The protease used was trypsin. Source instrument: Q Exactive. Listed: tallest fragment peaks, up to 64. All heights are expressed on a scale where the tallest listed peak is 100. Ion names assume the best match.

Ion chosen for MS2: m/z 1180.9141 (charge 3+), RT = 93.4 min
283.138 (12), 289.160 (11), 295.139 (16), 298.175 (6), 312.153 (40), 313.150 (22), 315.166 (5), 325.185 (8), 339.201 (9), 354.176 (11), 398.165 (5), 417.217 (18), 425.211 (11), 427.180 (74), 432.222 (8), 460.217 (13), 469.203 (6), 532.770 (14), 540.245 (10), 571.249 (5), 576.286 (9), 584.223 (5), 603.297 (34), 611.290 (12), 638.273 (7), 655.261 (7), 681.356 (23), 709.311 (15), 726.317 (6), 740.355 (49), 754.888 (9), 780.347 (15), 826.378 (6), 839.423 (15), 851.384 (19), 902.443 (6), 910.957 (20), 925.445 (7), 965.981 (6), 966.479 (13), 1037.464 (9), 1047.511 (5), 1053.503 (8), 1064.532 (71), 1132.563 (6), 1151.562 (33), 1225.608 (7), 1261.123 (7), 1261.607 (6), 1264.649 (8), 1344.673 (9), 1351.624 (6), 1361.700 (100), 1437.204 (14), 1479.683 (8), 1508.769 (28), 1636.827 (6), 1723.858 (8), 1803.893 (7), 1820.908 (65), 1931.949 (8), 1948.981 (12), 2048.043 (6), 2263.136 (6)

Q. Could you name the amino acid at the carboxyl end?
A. Arginine, i.e. R.

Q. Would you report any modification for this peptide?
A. None.

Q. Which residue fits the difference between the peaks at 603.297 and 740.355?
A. They sit 137.058 apart, and that matches histidine (H) (residue mass 137.059).

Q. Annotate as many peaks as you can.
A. 289.160 y2 +NR; 417.217 y3 +Q; 603.297 y4 +W; 740.355 y5 +H; 839.423 y6 +V; 1064.532 y8 +PQ; 532.770 y8^2; 1151.562 y9 +S; 576.286 y9^2; 1264.649 y10 +L; 1361.700 y11 +P; 681.356 y11^2; 1508.769 y12 +F; 754.888 y12^2; 1636.827 y13 +Q; 1723.858 y14 +S; 1820.908 y15 +P; 910.957 y15^2; 1948.981 y16 +Q; 2048.043 y17 +V; 2263.136 y19 +SQ; 1437.204 y25^2; 339.201 b4; 1047.511 y8-NH3; 1344.673 y11-NH3; 1803.893 y15-NH3; 902.443 y15-NH3^2; 1931.949 y16-NH3; 965.981 y16-H2O^2; 966.479 y16-NH3^2; 283.138 int. PNA; 295.139 int. QPS-H2O; 298.175 int. PLS; 312.153 int. PVD; 313.150 int. QPS; 315.166 int. SQV; 325.185 int. VQP; 354.176 int. PNAA; 398.165 int. DPNA; 425.211 int. PNAAA; 427.180 int. PVDD; 460.217 int. PSQF; 611.290 int. PNAAAW; 638.273 int. PVDDPN

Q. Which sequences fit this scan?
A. GALPVDDPNAAAWSQVQPSQFPLSPQVHWQNR
Est. probability: 99%

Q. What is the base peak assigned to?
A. It is y11 at m/z 1361.700: the last 11 residues (PLSPQVHWQNR), charge 1+.

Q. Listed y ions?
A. y2, y3, y4, y5, y6, y8, y9, y10, y11, y12, y13, y14, y15, y16, y17, y19 and y25.

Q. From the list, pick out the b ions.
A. b4.

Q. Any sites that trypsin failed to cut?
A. It has none.